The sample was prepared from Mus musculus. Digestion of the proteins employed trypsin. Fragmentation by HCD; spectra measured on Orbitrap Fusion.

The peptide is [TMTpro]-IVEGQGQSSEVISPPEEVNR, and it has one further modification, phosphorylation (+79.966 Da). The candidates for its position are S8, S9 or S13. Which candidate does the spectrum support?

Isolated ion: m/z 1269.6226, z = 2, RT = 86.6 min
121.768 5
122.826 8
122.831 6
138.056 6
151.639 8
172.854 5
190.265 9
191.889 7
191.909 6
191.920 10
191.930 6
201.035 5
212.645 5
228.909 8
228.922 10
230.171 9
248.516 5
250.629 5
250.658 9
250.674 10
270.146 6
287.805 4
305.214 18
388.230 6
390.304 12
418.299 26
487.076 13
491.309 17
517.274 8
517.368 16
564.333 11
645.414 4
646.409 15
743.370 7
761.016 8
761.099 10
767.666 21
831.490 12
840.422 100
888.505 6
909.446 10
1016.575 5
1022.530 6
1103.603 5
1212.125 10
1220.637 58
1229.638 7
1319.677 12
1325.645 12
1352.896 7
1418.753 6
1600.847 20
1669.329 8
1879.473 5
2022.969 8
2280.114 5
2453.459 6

Looking at b10 at 1319.677 and b11 at 1418.753, the match is with S13, not with S9. The fragment evidence, b8 at 1103.603, b10 at 1319.677 and b11 at 1418.753, agrees with S13 but not with S8. site: S13 | peptide: [TMTpro]-IVEGQGQSSEVIS[Phospho]PPEEVNR.

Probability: 99%
Peak identities: 305.214 -> cleaved tag | 388.230 -> y3 | 390.304 -> a1 | 418.299 -> b1 | 517.274 -> y4 | 517.368 -> b2 | 646.409 -> b3 | 743.370 -> y6 | 831.490 -> b5 | 840.422 -> y7 | 888.505 -> b6 | 909.446 -> y8-H3PO4 | 1016.575 -> b7 | 1022.530 -> y9-H3PO4 | 1103.603 -> b8 | 1220.637 -> precursor-H3PO4^2 | 1319.677 -> b10 | 1418.753 -> b11 | 1600.847 -> b13-H3PO4 | 2022.969 -> y19-H3PO4